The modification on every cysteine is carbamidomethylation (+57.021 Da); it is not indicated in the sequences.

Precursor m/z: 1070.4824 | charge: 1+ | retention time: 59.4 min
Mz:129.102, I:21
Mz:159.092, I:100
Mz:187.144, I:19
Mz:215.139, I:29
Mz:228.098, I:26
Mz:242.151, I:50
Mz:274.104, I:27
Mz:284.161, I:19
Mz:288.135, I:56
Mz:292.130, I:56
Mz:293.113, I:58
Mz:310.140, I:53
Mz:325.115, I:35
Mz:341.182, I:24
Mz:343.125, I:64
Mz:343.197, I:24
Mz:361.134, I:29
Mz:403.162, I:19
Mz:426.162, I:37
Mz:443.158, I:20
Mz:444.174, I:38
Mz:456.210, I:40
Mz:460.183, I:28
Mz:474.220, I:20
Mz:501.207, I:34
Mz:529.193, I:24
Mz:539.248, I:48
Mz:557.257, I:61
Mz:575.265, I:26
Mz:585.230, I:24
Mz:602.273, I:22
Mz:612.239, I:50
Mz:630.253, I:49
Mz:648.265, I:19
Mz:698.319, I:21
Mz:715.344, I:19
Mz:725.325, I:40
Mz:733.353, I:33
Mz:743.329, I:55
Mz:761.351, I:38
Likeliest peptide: WTDGSTLQY
Confidence in the match: 99%
Monoisotopic mass: 1069.4716 Da
Error: +3.3 ppm
Bonds covered: 5 of 8
From protein: Versican core protein (VCAN, P13611)
Residues: 3239-3247
Protein's organism: Homo sapiens
Residues the ladder does not order: W1-T2, S5-T6, Q8-Y9
Assigned peaks:
Mz:129.102, I:21, ann:unknown
Mz:159.092, I:100, ann:immonium W
Mz:187.144, I:19, ann:unknown
Mz:215.139, I:29, ann:unknown
Mz:228.098, I:26, ann:unknown
Mz:242.151, I:50, ann:unknown
Mz:274.104, I:27, ann:int(TDG)
Mz:284.161, I:19, ann:unknown
Mz:288.135, I:56, ann:b2
Mz:292.130, I:56, ann:y2-H2O
Mz:293.113, I:58, ann:unknown
Mz:310.140, I:53, ann:y2
Mz:325.115, I:35, ann:unknown
Mz:341.182, I:24, ann:unknown
Mz:343.125, I:64, ann:unknown
Mz:343.197, I:24, ann:int(TLQ)
Mz:361.134, I:29, ann:int(TDGS)
Mz:403.162, I:19, ann:b3
Mz:426.162, I:37, ann:unknown
Mz:443.158, I:20, ann:unknown
Mz:444.174, I:38, ann:unknown
Mz:456.210, I:40, ann:unknown
Mz:460.183, I:28, ann:b4
Mz:474.220, I:20, ann:unknown
Mz:501.207, I:34, ann:unknown
Mz:529.193, I:24, ann:unknown
Mz:539.248, I:48, ann:unknown
Mz:557.257, I:61, ann:unknown
Mz:575.265, I:26, ann:unknown
Mz:585.230, I:24, ann:unknown
Mz:602.273, I:22, ann:unknown
Mz:612.239, I:50, ann:unknown
Mz:630.253, I:49, ann:b6-H2O
Mz:648.265, I:19, ann:b6
Mz:698.319, I:21, ann:unknown
Mz:715.344, I:19, ann:unknown
Mz:725.325, I:40, ann:unknown
Mz:733.353, I:33, ann:a7
Mz:743.329, I:55, ann:b7-H2O
Mz:761.351, I:38, ann:b7

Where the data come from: Sample species: Homo sapiens. Recorded for this sample: strain: BT245; material: cells; genotype: H3K27M knockout (mutant H3F3A allele disrupted); health: diffuse midline glioma, H3K27-altered; treatment: untreated; medium: tumour stem medium; extract: HLA class I immunoprecipitation (W6/32). The experiment did not involve protease digestion of the sample. Instrument: Orbitrap Exploris 480, HCD.